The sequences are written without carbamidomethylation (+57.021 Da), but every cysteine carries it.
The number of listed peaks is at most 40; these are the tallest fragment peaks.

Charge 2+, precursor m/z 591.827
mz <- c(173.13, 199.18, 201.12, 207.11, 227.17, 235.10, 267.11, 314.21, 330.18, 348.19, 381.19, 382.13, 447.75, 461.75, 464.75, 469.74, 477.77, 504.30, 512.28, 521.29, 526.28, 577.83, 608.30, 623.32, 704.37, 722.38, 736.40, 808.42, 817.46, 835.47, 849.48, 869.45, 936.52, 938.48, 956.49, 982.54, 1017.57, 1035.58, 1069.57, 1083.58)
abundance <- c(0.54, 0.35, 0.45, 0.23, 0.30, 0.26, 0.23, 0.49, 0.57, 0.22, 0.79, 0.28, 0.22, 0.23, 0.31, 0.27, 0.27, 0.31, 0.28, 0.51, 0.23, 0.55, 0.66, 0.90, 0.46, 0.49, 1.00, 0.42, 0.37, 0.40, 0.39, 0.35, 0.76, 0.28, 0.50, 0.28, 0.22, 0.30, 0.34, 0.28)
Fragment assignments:
mz,ion
314.21,int(SLL)
330.18,int(FSL-H2O)
348.19,int(FSL)
381.19,y3
623.32,y5
736.40,y6
849.48,y7
936.52,y8
1083.58,y9
Possible sequences: {"VFSLLLEHD[-18.0106]K": 0.60}
Measured neutral mass: 1181.639 Da

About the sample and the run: The material is from Pseudomonas phage LUZ19. Proteins were cut into peptides with trypsin. Source instrument: impact II.